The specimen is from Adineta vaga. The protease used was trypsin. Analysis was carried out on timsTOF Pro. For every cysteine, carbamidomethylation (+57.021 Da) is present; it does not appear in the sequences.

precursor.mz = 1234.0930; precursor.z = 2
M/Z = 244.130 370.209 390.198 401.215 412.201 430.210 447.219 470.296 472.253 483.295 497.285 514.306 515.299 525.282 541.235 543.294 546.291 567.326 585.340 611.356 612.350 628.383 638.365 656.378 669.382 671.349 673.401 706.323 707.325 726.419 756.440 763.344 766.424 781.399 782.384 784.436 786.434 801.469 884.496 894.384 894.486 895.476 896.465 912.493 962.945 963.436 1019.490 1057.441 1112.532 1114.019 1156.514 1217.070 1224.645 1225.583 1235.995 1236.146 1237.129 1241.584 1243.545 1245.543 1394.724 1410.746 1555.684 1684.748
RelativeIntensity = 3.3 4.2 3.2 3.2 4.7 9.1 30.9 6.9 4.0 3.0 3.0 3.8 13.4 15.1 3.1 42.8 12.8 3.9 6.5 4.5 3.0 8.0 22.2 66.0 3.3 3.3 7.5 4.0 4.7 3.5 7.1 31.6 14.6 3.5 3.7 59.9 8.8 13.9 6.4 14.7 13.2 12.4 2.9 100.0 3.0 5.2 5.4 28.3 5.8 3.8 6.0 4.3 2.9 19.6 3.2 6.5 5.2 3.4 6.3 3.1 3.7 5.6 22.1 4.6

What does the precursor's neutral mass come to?
It comes to 2466.171 Da, via (m/z − 1.00728) × 2.

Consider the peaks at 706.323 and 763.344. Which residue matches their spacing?
A difference of 57.021 is observed; it matches glycine (G), residue mass 57.021.

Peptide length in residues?
Peptide length = 22 residues.

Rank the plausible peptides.
AATWLLQQPNTSVYMGCVGQDK - almost certain, 99%

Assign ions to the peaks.
y3 (390.198) | y4 (447.219) | y5 (546.291) | y6 (706.323) | y7 (763.344) | y8 (894.384) | y9 (1057.441) | y10 (1156.514) | y11 (1243.545) | y14 (1555.684) | y17++ (962.945) | y18++ (1019.490) | y19++ (1112.532) | b3 (244.130) | b4 (430.210) | b5 (543.294) | b6 (656.378) | b7 (784.436) | b8 (912.493) | b11 (1224.645) | b13 (1410.746) | b4-H2O (412.201) | b5-H2O (525.282) | b6-H2O (638.365) | b7-H2O (766.424) | b8-H2O (894.486) | b8-NH3 (895.476) | a5 (515.299) | a6 (628.383) | a7 (756.440) | a8 (884.496) | precursor-NH3++ (1225.583) | LQQ internal (370.209) | TWL internal (401.215) | ATWL internal (472.253) | LLQQ internal (483.295) | TWLL internal (514.306)

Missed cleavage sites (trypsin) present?
No, none.

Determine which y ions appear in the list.
y3, y4, y5, y6, y7, y8, y9, y10, y11, y14, y17, y18 and y19.

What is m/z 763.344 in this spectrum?
mz=763.344; ion=y7; description=the last 7 residues (GCVGQDK), charge 1+